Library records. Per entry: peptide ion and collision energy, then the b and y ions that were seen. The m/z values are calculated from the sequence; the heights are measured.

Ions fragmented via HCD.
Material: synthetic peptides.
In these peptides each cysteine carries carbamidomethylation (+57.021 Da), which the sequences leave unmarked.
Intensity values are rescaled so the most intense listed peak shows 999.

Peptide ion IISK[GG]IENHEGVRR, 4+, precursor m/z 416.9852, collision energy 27
175.119 40 y1
227.175 110 b2
244.159 30 y4²⁺
377.209 40 y6²⁺
434.231 140 y7²⁺
445.574 30 b11³⁺
451.244 80 y10³⁺
480.255 829 y11³⁺
487.310 30 y4
498.752 380 y8²⁺
517.950 270 y12³⁺
555.294 999 y9²⁺
616.353 20 y5
667.857 20 b11²⁺
676.363 140 y10²⁺
719.879 370 y11²⁺

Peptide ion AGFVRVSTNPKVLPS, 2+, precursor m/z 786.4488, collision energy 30
203.103 360 y2
276.134 20 b3
316.187 150 y3
466.751 40 b9²⁺
515.277 30 b10²⁺
531.304 30 b5
579.325 160 b11²⁺
628.859 999 b12²⁺
630.372 20 b6
640.403 30 y6
685.401 749 b13²⁺
717.404 30 b7
733.928 50 b14²⁺
818.452 50 b8
932.495 509 b9
1157.643 70 b11
1256.711 100 b12
1369.795 100 b13

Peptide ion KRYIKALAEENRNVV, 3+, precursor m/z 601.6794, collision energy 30
118.086 105 y1
345.227 210 b5²⁺
380.745 342 b6²⁺
437.287 999 b7²⁺
465.736 53 y8²⁺
472.806 500 b8²⁺
522.278 53 y9²⁺
537.327 263 b9²⁺
561.351 105 b4
689.446 210 b5
730.384 368 y6
736.920 53 b12²⁺
760.483 237 b6
793.942 447 b13²⁺
843.476 237 b14²⁺
859.427 579 y7
930.464 762 y8
1043.548 131 y9
1114.585 79 y10

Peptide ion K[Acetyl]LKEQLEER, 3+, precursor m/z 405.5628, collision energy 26
175.119 140 y1
271.171 40 b4²⁺
273.648 60 y4²⁺
284.197 130 b2
304.162 470 y2
335.200 110 b5²⁺
391.742 30 b6²⁺
412.292 40 b3
433.204 999 y3
466.246 340 y7²⁺
522.788 280 y8²⁺
541.334 120 b4
546.288 430 y4
669.393 310 b5
674.347 70 y5
782.477 30 b6
803.389 150 y6

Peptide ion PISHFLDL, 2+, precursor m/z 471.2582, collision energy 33
132.102 569 y1
211.144 110 b2
218.121 100 b4²⁺
247.129 480 y2
291.655 440 b5²⁺
298.176 70 b3
348.197 50 b6²⁺
360.213 40 y3
405.711 659 b7²⁺
435.235 999 b4
507.281 30 y4
582.303 659 b5
644.340 80 y5
695.388 140 b6
731.372 150 y6
810.414 270 b7
844.456 120 y7